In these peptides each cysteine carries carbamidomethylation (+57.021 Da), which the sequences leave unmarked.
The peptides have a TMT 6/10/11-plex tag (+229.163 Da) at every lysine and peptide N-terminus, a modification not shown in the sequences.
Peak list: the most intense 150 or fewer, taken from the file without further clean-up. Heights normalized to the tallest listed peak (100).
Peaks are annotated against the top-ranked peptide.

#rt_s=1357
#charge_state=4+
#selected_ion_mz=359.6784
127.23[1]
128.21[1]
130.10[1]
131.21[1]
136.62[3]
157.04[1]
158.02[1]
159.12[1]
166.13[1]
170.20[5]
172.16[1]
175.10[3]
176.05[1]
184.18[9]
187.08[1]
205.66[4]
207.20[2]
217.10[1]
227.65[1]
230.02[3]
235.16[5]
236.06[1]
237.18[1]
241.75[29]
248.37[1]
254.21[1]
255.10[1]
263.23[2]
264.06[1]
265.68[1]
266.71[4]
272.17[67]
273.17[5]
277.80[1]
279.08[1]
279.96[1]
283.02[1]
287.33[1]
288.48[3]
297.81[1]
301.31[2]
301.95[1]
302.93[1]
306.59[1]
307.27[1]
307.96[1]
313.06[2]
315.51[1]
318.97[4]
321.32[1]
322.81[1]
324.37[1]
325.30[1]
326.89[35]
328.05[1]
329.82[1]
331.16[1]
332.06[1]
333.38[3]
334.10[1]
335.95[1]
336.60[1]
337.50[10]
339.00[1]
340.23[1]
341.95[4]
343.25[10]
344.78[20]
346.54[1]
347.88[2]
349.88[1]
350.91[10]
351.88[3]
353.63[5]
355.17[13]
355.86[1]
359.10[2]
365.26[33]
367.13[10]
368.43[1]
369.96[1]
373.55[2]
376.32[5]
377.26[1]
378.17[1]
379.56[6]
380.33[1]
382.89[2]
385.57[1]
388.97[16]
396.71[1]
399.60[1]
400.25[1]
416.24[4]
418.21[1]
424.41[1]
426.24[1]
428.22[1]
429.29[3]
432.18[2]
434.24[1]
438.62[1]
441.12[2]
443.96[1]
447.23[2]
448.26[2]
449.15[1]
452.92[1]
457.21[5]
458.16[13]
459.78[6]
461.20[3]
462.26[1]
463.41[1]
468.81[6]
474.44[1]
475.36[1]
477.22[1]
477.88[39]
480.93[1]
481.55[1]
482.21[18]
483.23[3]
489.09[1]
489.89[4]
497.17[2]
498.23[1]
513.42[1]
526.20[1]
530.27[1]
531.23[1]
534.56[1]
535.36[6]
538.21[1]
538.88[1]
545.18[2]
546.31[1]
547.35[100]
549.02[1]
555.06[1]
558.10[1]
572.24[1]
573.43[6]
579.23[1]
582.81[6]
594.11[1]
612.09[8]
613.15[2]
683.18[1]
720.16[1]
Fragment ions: y1 +R (175.10), y2 +P (272.17), y3 +A (343.25), y4 +D (458.16), y7^2 +HFD (429.29), y8^2 +P (477.88), y9^2 +D (535.36), b1 +H (367.13), b1^2 (184.18), b2 +D (482.21), b2^2 (241.75), b5^2 +PHF (432.18), b6^2 +D (489.89), b6^3 (326.89), b7^2 +D (547.35), b7^3 (365.26), b8^2 +A (582.81), b8^3 (388.97), precursor-H2O^4 (355.17), b2 iso1 (483.23)
Rank 1: HDPHFDDAPR, probability 0.99
Molecular formula: C60[13C]4H91N18[15N]O19 | Intensity explained: 64% | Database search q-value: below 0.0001 | Protein's organism: Mus musculus | Neutral mass: 1434.684 Da | Order not fixed by the main ion series: H4-F5

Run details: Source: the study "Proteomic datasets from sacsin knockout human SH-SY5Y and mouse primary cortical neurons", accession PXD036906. The sample was prepared from Mus musculus. Protein cleavage by trypsin. Note that fragmentation was by CID. Expect fragment mass errors of up to 0.5 m/z.